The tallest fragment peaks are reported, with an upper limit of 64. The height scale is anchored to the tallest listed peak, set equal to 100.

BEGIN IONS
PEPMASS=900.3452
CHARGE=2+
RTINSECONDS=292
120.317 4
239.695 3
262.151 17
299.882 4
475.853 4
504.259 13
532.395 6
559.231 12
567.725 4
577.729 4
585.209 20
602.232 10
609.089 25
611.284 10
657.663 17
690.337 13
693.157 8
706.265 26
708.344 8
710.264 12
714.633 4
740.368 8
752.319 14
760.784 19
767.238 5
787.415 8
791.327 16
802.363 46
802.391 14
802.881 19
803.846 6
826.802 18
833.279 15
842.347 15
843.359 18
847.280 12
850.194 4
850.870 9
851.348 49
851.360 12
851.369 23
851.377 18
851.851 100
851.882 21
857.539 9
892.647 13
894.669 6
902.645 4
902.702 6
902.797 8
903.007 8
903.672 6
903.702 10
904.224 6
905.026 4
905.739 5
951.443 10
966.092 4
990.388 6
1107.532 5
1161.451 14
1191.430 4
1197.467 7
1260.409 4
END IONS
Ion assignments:
262.151 → y(2)
611.284 → y(5)
708.344 → y(6)
951.443 → y(8)
1107.532 → y(9)
693.157 → b(5)
690.337 → y(6)-H2O
851.348 → p-H3PO4++
Proposed sequence: KDS(ph)S(ph)DRENPPHDSR, 90%
Modified residues: phosphorylation on S3 and phosphorylation on S4 | Formula: C64H104N24O33P2 | Mass error: +4.8 ppm | Matched intensity: 15% | Bonds covered: 5 of 13 | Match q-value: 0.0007 | From protein: Protein Jade-3 (JADE3, Q92613) | Position in protein: 791-804 | Protein's organism: Homo sapiens | Precursor neutral mass: 1798.676 Da

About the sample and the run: Sample species: Homo sapiens. Recorded for this sample: strain: HEK293T; material: cell lysate; extract: TiO2 phosphopeptide enrichment. The digesting enzyme was trypsin.